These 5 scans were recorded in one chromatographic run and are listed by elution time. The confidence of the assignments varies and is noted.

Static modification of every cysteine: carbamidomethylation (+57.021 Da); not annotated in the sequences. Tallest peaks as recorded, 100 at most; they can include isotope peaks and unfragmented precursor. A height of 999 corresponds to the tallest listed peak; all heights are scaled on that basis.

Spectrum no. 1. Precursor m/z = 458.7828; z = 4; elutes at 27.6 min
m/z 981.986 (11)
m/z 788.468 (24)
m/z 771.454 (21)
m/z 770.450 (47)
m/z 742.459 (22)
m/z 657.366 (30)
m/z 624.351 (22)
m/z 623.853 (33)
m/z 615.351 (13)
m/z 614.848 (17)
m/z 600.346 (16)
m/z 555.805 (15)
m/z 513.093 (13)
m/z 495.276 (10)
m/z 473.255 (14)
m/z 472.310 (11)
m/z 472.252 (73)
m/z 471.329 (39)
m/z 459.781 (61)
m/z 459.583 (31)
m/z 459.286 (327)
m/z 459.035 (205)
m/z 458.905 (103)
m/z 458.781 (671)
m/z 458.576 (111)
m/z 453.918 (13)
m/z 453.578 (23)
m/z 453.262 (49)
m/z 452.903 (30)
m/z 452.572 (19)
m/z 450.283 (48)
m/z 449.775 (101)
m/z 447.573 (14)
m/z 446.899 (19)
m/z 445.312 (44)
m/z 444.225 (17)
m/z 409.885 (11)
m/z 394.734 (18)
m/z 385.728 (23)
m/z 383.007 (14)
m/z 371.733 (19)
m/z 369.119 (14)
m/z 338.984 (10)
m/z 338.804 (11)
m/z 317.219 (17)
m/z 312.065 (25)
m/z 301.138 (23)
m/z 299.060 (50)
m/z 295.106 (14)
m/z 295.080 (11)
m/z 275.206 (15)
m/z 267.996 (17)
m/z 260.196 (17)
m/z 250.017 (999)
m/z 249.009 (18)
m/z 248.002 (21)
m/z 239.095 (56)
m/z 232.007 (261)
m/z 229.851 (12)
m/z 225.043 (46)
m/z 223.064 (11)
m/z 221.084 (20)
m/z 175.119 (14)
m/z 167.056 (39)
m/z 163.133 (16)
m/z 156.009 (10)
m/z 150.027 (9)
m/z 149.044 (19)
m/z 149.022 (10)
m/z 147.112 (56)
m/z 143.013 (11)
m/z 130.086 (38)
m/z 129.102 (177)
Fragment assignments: none made
Likeliest peptide: unknown

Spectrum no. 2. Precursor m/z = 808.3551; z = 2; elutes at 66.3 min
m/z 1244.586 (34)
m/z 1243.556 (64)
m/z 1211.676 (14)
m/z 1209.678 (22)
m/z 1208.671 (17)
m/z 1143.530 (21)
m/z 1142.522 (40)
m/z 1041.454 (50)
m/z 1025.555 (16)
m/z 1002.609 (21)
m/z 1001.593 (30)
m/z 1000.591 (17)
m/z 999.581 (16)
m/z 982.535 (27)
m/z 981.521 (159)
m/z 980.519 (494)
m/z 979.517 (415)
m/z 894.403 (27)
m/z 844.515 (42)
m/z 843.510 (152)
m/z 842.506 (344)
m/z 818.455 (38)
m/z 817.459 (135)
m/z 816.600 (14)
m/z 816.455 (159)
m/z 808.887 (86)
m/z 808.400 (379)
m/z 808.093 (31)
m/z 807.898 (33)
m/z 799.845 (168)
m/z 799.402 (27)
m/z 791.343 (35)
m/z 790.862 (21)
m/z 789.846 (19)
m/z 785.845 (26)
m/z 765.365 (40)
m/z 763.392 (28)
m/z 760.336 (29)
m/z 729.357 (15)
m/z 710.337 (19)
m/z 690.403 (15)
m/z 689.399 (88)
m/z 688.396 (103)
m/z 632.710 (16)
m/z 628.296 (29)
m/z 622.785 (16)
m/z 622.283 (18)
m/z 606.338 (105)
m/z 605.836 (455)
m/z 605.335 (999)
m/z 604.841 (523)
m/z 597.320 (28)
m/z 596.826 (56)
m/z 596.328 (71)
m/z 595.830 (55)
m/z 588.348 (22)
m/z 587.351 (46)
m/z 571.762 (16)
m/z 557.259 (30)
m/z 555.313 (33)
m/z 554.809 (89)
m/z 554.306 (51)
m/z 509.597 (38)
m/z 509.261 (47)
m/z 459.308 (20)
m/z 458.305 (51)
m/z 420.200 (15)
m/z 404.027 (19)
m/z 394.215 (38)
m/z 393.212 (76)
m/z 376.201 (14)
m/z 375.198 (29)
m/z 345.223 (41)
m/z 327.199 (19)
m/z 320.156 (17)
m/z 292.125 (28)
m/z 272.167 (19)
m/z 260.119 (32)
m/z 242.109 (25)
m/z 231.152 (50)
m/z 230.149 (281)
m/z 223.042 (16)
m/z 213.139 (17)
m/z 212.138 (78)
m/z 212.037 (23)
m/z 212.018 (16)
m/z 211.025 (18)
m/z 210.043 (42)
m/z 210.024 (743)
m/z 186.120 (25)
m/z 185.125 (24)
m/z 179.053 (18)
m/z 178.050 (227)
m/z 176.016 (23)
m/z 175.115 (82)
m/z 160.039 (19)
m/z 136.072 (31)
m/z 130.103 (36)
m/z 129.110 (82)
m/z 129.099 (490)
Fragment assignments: none made
Likeliest peptide: none found

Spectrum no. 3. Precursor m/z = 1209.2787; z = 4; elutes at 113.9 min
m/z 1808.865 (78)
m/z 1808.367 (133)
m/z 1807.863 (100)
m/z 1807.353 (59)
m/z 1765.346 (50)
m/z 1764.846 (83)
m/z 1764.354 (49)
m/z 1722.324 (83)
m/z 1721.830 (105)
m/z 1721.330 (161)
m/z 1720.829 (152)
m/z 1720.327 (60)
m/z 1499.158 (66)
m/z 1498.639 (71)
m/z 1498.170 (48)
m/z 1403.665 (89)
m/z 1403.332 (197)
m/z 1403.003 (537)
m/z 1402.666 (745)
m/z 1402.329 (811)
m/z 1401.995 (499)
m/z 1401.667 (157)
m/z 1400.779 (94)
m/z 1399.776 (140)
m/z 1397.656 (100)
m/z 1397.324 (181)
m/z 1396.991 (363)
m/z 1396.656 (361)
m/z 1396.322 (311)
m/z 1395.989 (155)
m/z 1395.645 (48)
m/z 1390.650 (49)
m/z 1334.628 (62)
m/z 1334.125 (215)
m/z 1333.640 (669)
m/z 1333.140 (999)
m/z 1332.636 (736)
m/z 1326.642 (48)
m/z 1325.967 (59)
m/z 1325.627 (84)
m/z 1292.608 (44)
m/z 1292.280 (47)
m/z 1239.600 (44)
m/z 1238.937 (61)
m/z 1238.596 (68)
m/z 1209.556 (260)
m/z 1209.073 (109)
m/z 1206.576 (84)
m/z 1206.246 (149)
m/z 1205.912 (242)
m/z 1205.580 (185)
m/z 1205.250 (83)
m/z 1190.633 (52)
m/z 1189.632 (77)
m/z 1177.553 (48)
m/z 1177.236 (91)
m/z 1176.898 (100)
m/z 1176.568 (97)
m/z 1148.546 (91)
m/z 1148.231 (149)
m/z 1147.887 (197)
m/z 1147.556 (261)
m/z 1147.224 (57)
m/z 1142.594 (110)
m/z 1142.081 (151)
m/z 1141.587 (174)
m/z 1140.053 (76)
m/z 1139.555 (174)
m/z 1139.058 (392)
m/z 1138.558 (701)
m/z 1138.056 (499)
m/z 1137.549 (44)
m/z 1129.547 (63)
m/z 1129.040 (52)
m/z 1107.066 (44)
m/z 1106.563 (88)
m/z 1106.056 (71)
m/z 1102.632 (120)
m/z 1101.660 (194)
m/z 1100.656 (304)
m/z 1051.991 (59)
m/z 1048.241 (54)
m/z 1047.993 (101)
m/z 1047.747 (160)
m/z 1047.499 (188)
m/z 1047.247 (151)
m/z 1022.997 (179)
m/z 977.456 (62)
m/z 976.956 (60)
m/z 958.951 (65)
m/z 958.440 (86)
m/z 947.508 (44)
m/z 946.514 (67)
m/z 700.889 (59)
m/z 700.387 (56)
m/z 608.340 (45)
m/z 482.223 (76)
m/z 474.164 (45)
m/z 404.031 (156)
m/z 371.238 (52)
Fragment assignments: none made
Likeliest peptide: none found

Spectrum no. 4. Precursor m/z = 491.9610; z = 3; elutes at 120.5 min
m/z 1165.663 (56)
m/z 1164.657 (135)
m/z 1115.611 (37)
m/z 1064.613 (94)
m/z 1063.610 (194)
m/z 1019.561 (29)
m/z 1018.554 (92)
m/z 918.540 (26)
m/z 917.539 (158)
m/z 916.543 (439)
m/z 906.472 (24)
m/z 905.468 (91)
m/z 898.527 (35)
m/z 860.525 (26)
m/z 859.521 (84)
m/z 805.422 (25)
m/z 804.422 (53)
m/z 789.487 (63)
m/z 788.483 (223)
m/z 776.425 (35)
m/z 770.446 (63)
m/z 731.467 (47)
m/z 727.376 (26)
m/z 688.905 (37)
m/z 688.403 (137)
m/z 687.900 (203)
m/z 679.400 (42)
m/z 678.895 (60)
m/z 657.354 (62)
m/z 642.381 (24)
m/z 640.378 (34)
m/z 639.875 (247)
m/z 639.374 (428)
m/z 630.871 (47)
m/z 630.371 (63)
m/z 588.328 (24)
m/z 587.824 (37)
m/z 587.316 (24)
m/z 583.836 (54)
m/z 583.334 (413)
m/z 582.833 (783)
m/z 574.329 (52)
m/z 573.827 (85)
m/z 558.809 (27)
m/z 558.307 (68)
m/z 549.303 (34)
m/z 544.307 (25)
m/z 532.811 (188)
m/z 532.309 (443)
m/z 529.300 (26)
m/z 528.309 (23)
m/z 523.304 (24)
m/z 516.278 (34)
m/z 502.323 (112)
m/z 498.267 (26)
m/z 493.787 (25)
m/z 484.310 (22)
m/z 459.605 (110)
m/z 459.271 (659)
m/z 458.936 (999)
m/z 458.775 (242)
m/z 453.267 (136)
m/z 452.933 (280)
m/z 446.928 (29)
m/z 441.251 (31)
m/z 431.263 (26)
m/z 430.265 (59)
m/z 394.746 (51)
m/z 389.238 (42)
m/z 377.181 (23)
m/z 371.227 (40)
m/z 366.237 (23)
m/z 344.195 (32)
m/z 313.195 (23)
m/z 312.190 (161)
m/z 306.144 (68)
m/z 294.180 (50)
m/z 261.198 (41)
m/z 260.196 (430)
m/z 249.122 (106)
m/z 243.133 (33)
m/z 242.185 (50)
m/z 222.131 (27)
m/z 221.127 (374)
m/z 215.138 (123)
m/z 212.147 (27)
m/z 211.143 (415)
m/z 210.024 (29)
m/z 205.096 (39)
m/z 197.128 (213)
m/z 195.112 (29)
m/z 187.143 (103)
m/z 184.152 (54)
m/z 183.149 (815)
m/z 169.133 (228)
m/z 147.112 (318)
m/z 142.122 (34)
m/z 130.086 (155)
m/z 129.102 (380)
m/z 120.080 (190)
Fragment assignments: 147.112 y1 | 260.196 y2 | 523.304 y9++ | 573.827 y10++ | 630.371 y11++ | 215.138 b2 | 804.422 b7 | 129.102 y1-H2O | 130.086 y1-NH3 | 242.185 y2-H2O | 197.128 b2-H2O | 187.143 a2 | 776.425 a7 | 261.198 y2 M+1 | 574.329 y10++ M+1 | 630.871 y11++ M+1 | 805.422 b7 M+1
Likeliest peptide: TLLTKCSLLPSLK - 0.75

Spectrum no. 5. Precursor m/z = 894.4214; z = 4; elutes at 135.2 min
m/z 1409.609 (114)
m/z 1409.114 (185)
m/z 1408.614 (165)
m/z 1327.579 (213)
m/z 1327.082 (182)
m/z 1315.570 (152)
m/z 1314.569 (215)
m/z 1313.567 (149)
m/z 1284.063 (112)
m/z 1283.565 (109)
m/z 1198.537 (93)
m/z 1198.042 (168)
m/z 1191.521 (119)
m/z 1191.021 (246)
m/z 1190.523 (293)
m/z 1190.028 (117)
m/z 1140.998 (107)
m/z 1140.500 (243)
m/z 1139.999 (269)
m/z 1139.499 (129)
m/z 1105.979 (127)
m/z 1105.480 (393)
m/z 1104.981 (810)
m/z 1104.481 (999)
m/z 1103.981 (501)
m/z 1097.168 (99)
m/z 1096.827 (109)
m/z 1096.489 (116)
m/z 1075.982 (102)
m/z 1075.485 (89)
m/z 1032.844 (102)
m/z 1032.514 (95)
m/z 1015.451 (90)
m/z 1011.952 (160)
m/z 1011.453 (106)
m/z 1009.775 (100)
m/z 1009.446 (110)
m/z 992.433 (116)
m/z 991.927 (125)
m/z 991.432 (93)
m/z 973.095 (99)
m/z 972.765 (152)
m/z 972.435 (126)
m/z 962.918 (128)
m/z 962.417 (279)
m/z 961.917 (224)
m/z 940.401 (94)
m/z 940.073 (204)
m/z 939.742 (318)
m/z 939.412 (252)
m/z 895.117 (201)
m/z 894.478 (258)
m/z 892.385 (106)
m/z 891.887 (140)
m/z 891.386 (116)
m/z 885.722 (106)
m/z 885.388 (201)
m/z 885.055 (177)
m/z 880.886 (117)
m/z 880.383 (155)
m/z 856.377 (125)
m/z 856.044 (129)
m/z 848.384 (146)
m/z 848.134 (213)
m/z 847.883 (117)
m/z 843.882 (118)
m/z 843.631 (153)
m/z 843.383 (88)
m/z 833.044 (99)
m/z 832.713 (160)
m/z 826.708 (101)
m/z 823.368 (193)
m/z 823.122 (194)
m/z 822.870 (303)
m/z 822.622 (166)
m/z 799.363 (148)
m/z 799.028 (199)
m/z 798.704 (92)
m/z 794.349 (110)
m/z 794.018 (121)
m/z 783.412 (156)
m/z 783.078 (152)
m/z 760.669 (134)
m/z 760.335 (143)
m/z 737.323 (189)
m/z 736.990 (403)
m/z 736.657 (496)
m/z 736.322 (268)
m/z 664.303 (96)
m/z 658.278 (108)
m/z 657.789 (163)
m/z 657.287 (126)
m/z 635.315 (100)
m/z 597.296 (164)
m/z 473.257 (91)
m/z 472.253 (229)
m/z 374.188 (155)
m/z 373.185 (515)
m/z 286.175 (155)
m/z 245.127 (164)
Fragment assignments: none made
Likeliest peptide: none found

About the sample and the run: Species in the dataset: Homo sapiens and Mus musculus. Protease: trypsin. The instrument was Q Exactive.